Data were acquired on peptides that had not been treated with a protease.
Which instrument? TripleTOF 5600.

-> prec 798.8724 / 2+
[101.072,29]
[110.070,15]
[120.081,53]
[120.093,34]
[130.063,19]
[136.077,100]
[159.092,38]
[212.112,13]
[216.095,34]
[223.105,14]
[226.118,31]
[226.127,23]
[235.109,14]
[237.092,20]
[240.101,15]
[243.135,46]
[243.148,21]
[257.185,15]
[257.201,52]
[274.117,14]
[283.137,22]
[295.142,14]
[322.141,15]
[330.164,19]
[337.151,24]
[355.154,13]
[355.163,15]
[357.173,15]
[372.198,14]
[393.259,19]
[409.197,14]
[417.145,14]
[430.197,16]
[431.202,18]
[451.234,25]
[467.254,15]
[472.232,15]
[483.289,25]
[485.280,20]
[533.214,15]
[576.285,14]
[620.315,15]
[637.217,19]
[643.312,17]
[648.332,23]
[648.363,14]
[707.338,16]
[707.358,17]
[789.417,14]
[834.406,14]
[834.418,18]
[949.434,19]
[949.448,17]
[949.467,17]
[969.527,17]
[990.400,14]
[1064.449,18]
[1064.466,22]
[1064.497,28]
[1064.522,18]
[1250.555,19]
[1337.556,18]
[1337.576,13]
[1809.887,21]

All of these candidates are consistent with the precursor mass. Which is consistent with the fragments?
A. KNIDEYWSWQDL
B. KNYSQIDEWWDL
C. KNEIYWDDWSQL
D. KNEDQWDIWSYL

C, i.e. KNEIYWDDWSQL. The counts of b and y ions that match are 3 for A, 1 for B, 10 for C and 2 for D.

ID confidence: 99%
Ions assigned:
136.077 immonium Y
243.135 y2-17
159.092 immonium W
226.118 b2-17
101.072 immonium Q
648.332 b5
1064.466 b8
243.148 b2
485.280 b4
1250.555 b9
949.434 y7
330.164 y3-17
834.418 b6
949.448 b7
357.173 int NEI
355.163 b3-17
467.254 b4-18
409.197 b6-17^2+
417.145 int WDD
372.198 b3
1337.576 b10